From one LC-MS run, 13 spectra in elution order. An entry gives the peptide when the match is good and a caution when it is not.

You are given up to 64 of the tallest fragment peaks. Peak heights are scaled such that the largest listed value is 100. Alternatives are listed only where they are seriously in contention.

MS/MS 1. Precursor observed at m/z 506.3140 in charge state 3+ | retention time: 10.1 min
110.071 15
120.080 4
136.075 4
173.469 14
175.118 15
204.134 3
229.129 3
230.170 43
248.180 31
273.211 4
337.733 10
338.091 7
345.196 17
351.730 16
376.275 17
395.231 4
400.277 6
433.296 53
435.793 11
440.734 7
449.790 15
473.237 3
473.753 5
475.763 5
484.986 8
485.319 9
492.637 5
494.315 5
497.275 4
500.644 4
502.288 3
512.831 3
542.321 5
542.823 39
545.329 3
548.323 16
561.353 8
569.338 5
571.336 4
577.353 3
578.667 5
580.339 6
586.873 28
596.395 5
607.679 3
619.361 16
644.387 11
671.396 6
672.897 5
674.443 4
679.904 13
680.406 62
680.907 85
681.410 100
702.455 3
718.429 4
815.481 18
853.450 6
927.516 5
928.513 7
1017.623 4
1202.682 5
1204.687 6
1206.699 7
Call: (tmt)-DK(tmt)PVAN(deam)GK(tmt)
Reliability: 0.99
Peaks accounted for: 230.170 is whole tag, 345.196 is b1+, 351.730 is b2++, 376.275 is y1+, 433.296 is y2+, 449.790 is b4++, 500.644 is precursor-NH3+++, 542.823 is b6++, 548.323 is y3+, 571.336 is b7++, 586.873 is y7++, 619.361 is y4+, 702.455 is b2+, 718.429 is y5+, 815.481 is y6+

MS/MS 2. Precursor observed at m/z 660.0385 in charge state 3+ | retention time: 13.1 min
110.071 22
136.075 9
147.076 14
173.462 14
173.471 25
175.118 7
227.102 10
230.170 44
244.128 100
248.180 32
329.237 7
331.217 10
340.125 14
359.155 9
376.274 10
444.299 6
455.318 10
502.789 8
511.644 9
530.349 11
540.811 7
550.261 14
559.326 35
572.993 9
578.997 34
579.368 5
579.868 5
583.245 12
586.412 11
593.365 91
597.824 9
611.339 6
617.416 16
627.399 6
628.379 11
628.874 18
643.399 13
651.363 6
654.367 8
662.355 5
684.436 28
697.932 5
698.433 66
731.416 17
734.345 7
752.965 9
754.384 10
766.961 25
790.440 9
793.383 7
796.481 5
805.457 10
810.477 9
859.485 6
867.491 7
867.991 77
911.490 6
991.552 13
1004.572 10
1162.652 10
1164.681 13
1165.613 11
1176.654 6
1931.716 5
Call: (tmt)-TIDTAPK(tmt)PIHSDPQ
Reliability: 0.99
Peaks accounted for: 110.071 is immonium H, 147.076 is y1+, 227.102 is y2-NH3+, 230.170 is whole tag, 244.128 is y2+, 331.217 is b1+, 340.125 is int. HSD, 359.155 is y3+, 444.299 is b2+, 455.318 is int. PK(tmt), 550.261 is int. PIHSD, 559.326 is b3+, 583.245 is y5+, 593.365 is b7++, 627.399 is int. TAPK(tmt), 654.367 is precursor-NH3+++, 698.433 is b9++, 731.416 is b5+, 766.961 is b10++, 793.383 is y7+, 810.477 is b11++, 859.485 is b12-NH3++, 867.991 is b12++

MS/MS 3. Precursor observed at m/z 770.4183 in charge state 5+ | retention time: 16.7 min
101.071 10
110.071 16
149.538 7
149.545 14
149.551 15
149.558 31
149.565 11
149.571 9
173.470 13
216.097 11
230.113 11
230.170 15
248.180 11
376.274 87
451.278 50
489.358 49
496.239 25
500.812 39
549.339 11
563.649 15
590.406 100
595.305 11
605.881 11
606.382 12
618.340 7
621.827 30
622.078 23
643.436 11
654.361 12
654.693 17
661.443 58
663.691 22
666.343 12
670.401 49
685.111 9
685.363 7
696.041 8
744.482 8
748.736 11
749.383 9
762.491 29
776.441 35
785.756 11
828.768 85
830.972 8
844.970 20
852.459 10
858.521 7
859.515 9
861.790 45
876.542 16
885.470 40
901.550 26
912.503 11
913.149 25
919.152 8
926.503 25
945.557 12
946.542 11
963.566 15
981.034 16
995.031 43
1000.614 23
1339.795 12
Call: (tmt)-K(tmt)AQDVPIEPDHYHPPTAEVATQSNTATIK(tmt) isolated at M+2
Reliability: 0.98
Peaks accounted for: 101.071 is immonium Q, 110.071 is immonium H, 216.097 is int. QS, 230.113 is int. TQ, 230.170 is whole tag, 376.274 is y1+, 451.278 is b4++, 489.358 is y2+, 496.239 is int. PPTAE, 500.812 is b5++, 549.339 is b6++, 563.649 is b11+++, 590.406 is y3+, 595.305 is int. PPTAEV, 605.881 is b7++, 606.382 is b7++ M+1, 643.436 is y4-H2O+, 661.443 is y4+, 663.691 is b13+++, 670.401 is b8++, 696.041 is b14+++, 744.482 is y5-H2O+, 762.491 is y5+, 776.441 is b10++, 785.756 is b17+++, 828.768 is b18+++, 844.970 is b11++, 858.521 is y6-H2O+, 859.515 is y6-NH3+, 861.790 is b19+++, 876.542 is y6+, 885.470 is b20+++, 901.550 is b4+, 919.152 is b21+++, 926.503 is b12++, 945.557 is y7-H2O+, 946.542 is y7-NH3+, 963.566 is y7+, 995.031 is b13++, 1000.614 is b5+, 1339.795 is b8+

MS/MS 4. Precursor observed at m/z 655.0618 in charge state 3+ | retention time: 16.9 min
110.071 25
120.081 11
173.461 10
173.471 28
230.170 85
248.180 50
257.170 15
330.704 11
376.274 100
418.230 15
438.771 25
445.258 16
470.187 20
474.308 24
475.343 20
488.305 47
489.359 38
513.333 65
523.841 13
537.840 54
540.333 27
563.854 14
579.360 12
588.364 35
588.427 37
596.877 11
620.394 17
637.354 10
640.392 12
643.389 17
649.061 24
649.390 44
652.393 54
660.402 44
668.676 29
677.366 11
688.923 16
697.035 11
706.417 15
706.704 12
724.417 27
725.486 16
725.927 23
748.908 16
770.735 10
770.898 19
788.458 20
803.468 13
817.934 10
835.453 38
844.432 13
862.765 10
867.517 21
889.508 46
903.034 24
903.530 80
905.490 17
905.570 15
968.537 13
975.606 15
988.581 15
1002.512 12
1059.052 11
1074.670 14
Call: (tmt)-K(tmt)M(cam)TVVTQFHK(tmt)
Reliability: 0.75
Alternative assignments: none of these, probability 0.25
Peaks accounted for: 110.071 is immonium H, 120.081 is immonium F, 230.170 is whole tag, 257.170 is y2++, 330.704 is y3++, 376.274 is y1+, 438.771 is b3++, 445.258 is y5++, 488.305 is b4++, 513.333 is y2+, 537.840 is b5++, 579.360 is b6-H2O++, 588.364 is b6++, 649.061 is precursor-H2O+++, 649.390 is precursor-NH3+++, 652.393 is b7++, 660.402 is y3+, 725.927 is b8++, 788.458 is y4+, 889.508 is y5+, 975.606 is b4+, 988.581 is y6+, 1074.670 is b5+

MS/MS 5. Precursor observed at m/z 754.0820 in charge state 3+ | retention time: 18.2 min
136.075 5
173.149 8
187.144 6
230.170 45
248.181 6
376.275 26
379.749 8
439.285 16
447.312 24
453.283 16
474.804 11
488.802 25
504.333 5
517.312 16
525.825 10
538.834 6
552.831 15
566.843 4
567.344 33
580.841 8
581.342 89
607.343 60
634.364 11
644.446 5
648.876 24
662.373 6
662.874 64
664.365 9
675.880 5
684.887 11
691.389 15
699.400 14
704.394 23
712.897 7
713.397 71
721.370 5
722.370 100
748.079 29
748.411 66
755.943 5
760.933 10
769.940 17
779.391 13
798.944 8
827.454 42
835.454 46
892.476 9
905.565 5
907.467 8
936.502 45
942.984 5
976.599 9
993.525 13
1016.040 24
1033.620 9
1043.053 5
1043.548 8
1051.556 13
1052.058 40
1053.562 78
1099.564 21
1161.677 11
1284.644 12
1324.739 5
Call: not identified

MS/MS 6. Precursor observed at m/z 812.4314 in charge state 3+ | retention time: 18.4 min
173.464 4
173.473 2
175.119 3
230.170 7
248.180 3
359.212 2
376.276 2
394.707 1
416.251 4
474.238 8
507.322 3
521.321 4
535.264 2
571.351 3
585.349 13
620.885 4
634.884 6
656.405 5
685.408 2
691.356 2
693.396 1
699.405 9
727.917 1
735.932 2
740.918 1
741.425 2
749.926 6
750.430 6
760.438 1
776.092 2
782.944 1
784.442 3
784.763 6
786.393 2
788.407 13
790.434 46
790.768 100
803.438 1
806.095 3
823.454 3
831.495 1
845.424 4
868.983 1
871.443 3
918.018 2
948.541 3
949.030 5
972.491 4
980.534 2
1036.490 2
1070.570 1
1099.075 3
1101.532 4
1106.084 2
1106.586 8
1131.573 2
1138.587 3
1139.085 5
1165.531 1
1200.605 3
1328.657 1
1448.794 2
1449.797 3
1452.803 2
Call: (tmt)-EDK(tmt)PLQVETM(ox)PGVLC(cam)SR isolated at M+2
Reliability: 0.99
Peaks accounted for: 175.119 is y1+, 230.170 is whole tag, 359.212 is b1+, 394.707 is y7++, 416.251 is b3++, 474.238 is b2+, 521.321 is b5++, 535.264 is y4+, 585.349 is b6++, 634.884 is b7++, 691.356 is y6+, 699.405 is b8++, 740.918 is b9-H2O++, 741.425 is b9-H2O++ M+1, 749.926 is b9++, 750.430 is b9++ M+1, 788.407 is y7+, 790.434 is precursor-CH4SO+++, 790.768 is precursor-CH4SO+++ M+1, 806.095 is precursor-NH3+++, 823.454 is b10++, 831.495 is b3+, 871.443 is y8-CH4SO+, 972.491 is y9-CH4SO+, 980.534 is y15++, 1036.490 is y9+, 1101.532 is y10-CH4SO+, 1165.531 is y10+, 1200.605 is y11-CH4SO+, 1328.657 is y12-CH4SO+

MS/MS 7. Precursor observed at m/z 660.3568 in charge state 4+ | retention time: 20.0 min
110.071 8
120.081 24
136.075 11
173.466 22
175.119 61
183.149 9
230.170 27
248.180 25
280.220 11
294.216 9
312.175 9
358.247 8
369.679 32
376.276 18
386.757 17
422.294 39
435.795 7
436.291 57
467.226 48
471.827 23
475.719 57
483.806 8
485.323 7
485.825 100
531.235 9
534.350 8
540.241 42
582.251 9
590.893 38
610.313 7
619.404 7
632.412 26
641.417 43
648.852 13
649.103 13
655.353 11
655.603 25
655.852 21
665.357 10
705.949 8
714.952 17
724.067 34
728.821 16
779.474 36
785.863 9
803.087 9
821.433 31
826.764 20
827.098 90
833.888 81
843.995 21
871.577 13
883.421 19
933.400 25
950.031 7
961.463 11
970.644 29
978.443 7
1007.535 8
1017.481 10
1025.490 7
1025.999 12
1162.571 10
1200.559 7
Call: (tmt)-K(tmt)QGVVPLTFEEPDRDYER isolated at M+2
Reliability: 0.99
Peaks accounted for: 120.081 is immonium F, 136.075 is immonium Y, 175.119 is y1+, 230.170 is whole tag, 294.216 is b1++, 358.247 is b2++, 369.679 is y5++, 386.757 is b3++, 436.291 is b4++, 467.226 is y3+, 475.719 is y7++, 485.825 is b5++, 531.235 is y8-H2O++, 534.350 is b6++, 540.241 is y8++, 582.251 is y4+, 590.893 is b7++, 632.412 is b8-H2O++, 641.417 is b8++, 655.353 is precursor-H2O++++, 655.603 is precursor-NH3++++, 655.852 is precursor-NH3++++ M+1, 705.949 is b9-H2O++, 714.952 is b9++, 724.067 is b15+++, 728.821 is y11++, 779.474 is b10++, 821.433 is b17+++, 833.888 is y13++, 843.995 is b11++, 871.577 is b4+, 883.421 is y14++, 933.400 is y7-NH3+, 950.031 is b13++, 961.463 is y16++, 970.644 is b5+, 1025.490 is y17++, 1025.999 is y17++ M+1

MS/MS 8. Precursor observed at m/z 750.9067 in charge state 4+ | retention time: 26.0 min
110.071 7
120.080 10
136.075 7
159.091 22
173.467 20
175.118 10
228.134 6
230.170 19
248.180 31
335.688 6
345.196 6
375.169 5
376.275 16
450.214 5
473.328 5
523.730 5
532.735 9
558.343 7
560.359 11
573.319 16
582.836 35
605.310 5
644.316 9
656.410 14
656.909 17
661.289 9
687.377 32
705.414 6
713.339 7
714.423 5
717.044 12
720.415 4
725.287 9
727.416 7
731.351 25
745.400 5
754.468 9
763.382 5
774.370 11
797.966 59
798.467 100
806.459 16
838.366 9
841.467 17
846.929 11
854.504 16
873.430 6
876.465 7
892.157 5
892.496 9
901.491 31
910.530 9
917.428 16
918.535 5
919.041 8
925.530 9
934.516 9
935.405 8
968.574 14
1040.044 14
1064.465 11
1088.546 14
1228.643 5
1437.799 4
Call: (tmt)-ENGNSWM(ox)VQIPADLK(tmt)PGHYVLR isolated at M+2
Reliability: 0.90
Peaks accounted for: 110.071 is immonium H, 136.075 is immonium Y, 159.091 is immonium W, 175.118 is y1+, 230.170 is whole tag, 335.688 is y5-NH3++, 375.169 is int. M(ox)VQ, 644.316 is b4+, 656.410 is y9++, 656.909 is y9++ M+1, 705.414 is y10-NH3++, 713.339 is b5-H2O+, 731.351 is b5+, 754.468 is int. PADLK(tmt), 797.966 is y12++, 798.467 is y12++ M+1, 841.467 is y7+, 854.504 is y13++, 917.428 is b6+, 918.535 is y14++, 919.041 is y14++ M+1, 1064.465 is b7+

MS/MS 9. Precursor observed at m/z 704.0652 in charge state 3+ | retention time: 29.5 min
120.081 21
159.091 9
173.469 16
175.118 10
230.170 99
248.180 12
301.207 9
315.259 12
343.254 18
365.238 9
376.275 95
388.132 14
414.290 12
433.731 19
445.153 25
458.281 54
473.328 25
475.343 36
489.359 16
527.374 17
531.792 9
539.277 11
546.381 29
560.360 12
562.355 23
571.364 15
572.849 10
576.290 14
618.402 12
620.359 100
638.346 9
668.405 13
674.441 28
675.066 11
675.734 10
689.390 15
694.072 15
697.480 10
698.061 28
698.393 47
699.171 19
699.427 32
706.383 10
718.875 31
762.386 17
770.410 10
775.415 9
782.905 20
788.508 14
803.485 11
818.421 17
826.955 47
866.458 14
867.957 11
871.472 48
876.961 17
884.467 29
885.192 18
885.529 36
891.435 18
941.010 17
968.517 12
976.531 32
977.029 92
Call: none found

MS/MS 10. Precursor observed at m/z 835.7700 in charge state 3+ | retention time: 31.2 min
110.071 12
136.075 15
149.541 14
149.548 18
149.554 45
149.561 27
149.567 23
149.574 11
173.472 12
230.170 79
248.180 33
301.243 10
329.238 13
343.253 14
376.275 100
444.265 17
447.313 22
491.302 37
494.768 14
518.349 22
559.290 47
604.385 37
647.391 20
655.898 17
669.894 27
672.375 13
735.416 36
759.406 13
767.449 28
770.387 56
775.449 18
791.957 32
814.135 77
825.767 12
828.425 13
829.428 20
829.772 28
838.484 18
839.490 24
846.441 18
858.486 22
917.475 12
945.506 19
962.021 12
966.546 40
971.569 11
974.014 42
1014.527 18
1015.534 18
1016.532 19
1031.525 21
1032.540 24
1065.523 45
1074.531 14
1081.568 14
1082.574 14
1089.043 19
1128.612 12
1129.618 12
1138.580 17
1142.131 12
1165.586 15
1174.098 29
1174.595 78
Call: (tmt)-VDDISSVSISGLDGAAYIDK(tmt), carrying a sodium ion in place of a proton (+21.982 Da) at an undetermined site
Reliability: 0.90
Peaks accounted for: 136.075 is immonium Y, 230.170 is whole tag, 301.243 is a1+, 329.238 is b1+, 376.275 is y1+, 444.265 is b2+, 491.302 is y2+, 559.290 is b3+, 604.385 is y3+, 672.375 is b4+, 759.406 is b5+, 767.449 is y4+, 828.425 is b6-H2O+, 829.772 is precursor-H2O+++, 838.484 is y5+, 846.441 is b6+, 917.475 is y16++, 945.506 is b7+, 966.546 is y7+, 974.014 is y17++, 1014.527 is b8-H2O+, 1015.534 is b8-H2O+ M+1, 1016.532 is b8-H2O+ M+2, 1031.525 is y18++, 1032.540 is b8+, 1089.043 is y19++

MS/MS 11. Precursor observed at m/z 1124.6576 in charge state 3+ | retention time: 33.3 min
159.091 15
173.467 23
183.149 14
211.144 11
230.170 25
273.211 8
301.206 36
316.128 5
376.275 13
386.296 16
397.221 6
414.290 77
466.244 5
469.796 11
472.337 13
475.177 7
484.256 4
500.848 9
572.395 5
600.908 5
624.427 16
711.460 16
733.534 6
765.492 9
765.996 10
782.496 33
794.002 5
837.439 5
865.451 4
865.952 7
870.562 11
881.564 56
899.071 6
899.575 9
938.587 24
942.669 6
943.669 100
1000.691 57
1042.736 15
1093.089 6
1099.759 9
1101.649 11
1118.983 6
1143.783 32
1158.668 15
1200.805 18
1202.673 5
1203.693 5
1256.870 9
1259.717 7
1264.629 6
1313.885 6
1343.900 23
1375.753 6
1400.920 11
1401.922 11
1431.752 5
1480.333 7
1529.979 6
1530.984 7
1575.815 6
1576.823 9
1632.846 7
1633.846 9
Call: (tmt)-AIPLSAVGYTGD(cam)SNPLWSITVPLK(tmt)K(tmt)
Reliability: 0.65
Alternative assignments: none of these, probability 0.35
Peaks accounted for: 159.091 is immonium W, 183.149 is int. IP-CO, 211.144 is int. IP, 230.170 is whole tag, 273.211 is a1+, 301.206 is b1+, 376.275 is y1+, 386.296 is a2+, 397.221 is int. PLW, 414.290 is b2+, 472.337 is y4++, 484.256 is int. PLWS, 572.395 is y6++, 624.427 is b4+, 711.460 is b5+, 733.534 is y2+, 765.492 is y9++, 765.996 is y9++ M+1, 782.496 is b6+, 870.562 is y11++, 881.564 is b7+, 938.587 is b8+, 943.669 is y4+, 1042.736 is y5+, 1101.649 is b9+, 1118.983 is precursor-NH3+++, 1143.783 is y6+, 1256.870 is y7+, 1259.717 is b11+, 1343.900 is y8+, 1529.979 is y9+, 1530.984 is y9+ M+1, 1632.846 is b14+, 1633.846 is b14+ M+1

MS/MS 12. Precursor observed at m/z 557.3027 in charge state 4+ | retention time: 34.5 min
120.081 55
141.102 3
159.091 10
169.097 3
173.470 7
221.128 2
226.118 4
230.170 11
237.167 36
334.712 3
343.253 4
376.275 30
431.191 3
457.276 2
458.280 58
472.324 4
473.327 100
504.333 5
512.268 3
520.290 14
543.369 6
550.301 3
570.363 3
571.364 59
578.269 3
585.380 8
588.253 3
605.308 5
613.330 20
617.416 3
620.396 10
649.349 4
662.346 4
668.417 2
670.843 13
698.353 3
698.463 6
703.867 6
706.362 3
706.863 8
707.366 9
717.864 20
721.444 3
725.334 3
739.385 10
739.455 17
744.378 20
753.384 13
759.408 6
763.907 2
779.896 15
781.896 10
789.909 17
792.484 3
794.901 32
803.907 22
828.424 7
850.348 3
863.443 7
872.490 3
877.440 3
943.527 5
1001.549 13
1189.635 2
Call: no confident match

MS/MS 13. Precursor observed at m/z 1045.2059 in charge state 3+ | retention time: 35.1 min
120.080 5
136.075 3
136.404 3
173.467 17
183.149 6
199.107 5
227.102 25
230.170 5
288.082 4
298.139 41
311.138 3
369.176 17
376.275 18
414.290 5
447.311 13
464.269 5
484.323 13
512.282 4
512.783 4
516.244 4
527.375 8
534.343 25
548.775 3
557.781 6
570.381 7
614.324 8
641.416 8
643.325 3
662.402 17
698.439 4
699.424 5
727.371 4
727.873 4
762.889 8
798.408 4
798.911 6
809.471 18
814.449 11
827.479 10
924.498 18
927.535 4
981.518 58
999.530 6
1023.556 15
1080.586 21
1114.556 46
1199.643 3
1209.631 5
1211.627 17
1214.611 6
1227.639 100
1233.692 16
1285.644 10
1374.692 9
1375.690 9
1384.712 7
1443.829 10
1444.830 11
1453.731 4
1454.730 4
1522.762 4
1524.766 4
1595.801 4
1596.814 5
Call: (tmt)-NLIEDLGDDAVM(ox)GTPIPIPNVNDPVLR isolated at M+1
Reliability: 0.70
Alternative assignments: none of these, probability 0.30
Peaks accounted for: 230.170 is whole tag, 484.323 is y4+, 512.282 is y9++, 512.783 is y9++ M+1, 570.381 is b3+, 699.424 is b4+, 814.449 is b5+, 924.498 is y17++, 927.535 is b6+, 1023.556 is y9+, 1214.611 is b9+, 1233.692 is y11+, 1285.644 is b10+, 1384.712 is b11+, 1443.829 is y13+, 1444.830 is y13+ M+1, 1524.766 is b13-CH4SO+

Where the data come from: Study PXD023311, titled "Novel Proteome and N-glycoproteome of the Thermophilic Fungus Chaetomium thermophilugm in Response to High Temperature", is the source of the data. Sample source (organism): Thermochaetoides thermophila. The sample: strain: CGMCC 3.17990; material: mycelium; medium: CCM medium; time: 3 days growth; temperature: 30, 50 and 55 °C mixed in one TMT set; fraction: 16. The peptides come from proteins digested with trypsin. Mass spectrometer: Q Exactive Plus. Fragmentation method: HCD.